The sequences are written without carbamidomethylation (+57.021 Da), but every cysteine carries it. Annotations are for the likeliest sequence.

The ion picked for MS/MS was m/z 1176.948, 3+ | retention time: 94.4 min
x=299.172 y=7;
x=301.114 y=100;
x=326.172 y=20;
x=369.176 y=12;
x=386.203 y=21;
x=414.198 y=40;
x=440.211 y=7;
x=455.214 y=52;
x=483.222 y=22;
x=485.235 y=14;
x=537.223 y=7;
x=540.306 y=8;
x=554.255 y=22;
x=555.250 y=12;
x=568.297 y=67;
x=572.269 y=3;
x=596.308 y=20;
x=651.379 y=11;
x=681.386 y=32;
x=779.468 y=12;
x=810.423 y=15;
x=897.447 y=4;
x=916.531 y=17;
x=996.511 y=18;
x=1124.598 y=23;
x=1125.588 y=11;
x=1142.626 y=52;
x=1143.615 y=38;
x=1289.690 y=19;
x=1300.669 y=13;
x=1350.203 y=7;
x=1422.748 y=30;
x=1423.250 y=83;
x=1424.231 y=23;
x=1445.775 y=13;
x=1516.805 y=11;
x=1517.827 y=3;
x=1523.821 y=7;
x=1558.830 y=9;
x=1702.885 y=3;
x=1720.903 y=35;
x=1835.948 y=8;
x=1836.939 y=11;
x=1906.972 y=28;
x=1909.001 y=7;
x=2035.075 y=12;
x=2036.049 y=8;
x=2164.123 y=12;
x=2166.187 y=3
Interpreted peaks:
ion	m/z
y5+	651.379
y6+ +K	779.468
y7+ +H	916.531
y9+ +PE	1142.626
y10+ +F	1289.690
y12+ +GV	1445.775
y13+ +A	1516.805
y15+ +GF	1720.903
y16+ +D	1835.948
y17+ +A	1906.972
y18+ +K	2035.075
y19+ +E	2164.123
y25++	1422.748
b3+ +DAN	301.114
b4+ +L	414.198
b5+ +A	485.235
b6+ +S	572.269
y9-H2O+	1124.598
y9-NH3+	1125.588
y15-H2O+	1702.885
b6-H2O+	554.255
b6-NH3+	555.250
a4+	386.203
internal-ANL	299.172
internal-PVE	326.172
internal-PVEE	455.214
internal-PVEEL	568.297
internal-PVEELI	681.386
y25++ M+1	1423.250
y16+ M+1	1836.939
Likeliest peptide: DANLASIPVEELIEKADGFAGVFPEHKYEIVK (0.99)
Chemical formula: C162H250N38O50
Monoisotopic mass: 3527.8188 Da
Backbone bonds with an ion: 17 of 31
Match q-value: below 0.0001
Measured neutral mass: 3527.822 Da
Order not fixed by the main ion series: D1-N3, P8-I13, G18-F19, G21-V22, P24-E25, Y28-K32

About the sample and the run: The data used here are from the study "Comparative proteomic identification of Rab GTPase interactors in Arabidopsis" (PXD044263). Taxon: Arabidopsis thaliana. Sample details: strain: Col-0; material: roots; treatment: naphthyl acetic acid; dose: 5 µM; time: 3 days after treatment (17 days growth); medium: 0.3x Murashige and Skoog, 1% sucrose, liquid; extract: anti-GFP co-immunoprecipitation of crosslinked microsomes. Digestion: trypsin. The instrument was Q Exactive.